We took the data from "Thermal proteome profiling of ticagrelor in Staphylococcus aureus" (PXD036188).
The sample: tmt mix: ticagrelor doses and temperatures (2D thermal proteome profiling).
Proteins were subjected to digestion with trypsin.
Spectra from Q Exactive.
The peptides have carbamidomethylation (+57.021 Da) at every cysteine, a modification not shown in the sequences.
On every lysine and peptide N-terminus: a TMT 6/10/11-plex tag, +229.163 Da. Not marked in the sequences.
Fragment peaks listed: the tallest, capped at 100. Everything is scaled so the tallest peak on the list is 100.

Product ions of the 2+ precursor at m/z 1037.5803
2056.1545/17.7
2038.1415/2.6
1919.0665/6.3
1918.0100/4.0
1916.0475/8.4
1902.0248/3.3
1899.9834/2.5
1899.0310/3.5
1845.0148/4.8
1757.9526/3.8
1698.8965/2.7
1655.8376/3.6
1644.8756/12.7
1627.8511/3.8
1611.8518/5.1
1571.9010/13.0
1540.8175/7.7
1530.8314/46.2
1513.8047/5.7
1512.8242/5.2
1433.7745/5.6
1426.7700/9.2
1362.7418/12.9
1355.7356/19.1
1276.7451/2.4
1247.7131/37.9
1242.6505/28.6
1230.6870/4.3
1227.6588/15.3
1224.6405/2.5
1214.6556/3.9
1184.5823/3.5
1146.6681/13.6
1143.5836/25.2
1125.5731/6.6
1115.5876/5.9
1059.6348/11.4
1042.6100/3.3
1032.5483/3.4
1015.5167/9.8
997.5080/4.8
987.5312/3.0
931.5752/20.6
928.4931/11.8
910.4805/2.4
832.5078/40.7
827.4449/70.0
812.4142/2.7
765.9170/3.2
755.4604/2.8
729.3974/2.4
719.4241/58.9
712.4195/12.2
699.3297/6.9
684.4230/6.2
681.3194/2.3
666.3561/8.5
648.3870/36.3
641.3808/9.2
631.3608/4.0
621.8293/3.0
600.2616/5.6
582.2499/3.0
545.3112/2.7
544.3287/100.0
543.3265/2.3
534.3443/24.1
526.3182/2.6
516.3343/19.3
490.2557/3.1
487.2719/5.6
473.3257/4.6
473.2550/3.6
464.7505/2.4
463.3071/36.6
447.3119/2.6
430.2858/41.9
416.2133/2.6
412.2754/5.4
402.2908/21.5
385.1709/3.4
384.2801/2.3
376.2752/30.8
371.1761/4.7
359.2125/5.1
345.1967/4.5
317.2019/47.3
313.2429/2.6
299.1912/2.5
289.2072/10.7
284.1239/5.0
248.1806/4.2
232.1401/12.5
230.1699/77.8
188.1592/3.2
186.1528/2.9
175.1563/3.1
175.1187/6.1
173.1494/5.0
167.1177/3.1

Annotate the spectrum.
y1 = 376.2752, y2 = 463.3071, y3 = 534.3443, y4 = 648.3870, y5 = 719.4241, y6 = 832.5078, y7 = 931.5752, y8 = 1059.6348, y9 = 1146.6681, y10 = 1247.7131, y11 = 1362.7418, y12 = 1433.7745, y13 = 1530.8314, y13++ = 765.9170, y14 = 1644.8756, y15 = 1757.9526, b1 = 317.2019, b2 = 430.2858, b3 = 544.3287, b4 = 641.3808, b5 = 712.4195, b6 = 827.4449, b7 = 928.4931, b8 = 1015.5167, b9 = 1143.5836, b10 = 1242.6505, b11 = 1355.7356, b12 = 1426.7700, b13 = 1540.8175, b14 = 1611.8518, b15 = 1698.8965, y4-NH3 = 631.3608, y8-NH3 = 1042.6100, y10-NH3 = 1230.6870, y13-H2O = 1512.8242, y13-NH3 = 1513.8047, y14-NH3 = 1627.8511, b2-H2O = 412.2754, b3-H2O = 526.3182, b7-H2O = 910.4805, b8-H2O = 997.5080, b9-H2O = 1125.5731, b10-H2O = 1224.6405, a1 = 289.2072, a2 = 402.2908, a3 = 516.3343, a5 = 684.4230, a8 = 987.5312, a9 = 1115.5876, a10 = 1214.6556, internal PAD = 284.1239, internal PADT = 385.1709, internal TSQV = 416.2133, internal PADTSQ = 600.2616, intact tag = 230.1699

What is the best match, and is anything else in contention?
SINPADTSQVIANASK
Est. probability: 99%

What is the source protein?
1-pyrroline-5-carboxylate dehydrogenase (rocA, P63939), residues 54 to 69.

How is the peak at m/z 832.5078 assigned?
At m/z 832.5078 the ion is y6, which denotes the last 6 residues (IANASK), charge 1+.

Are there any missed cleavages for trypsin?
Missed sites: 0.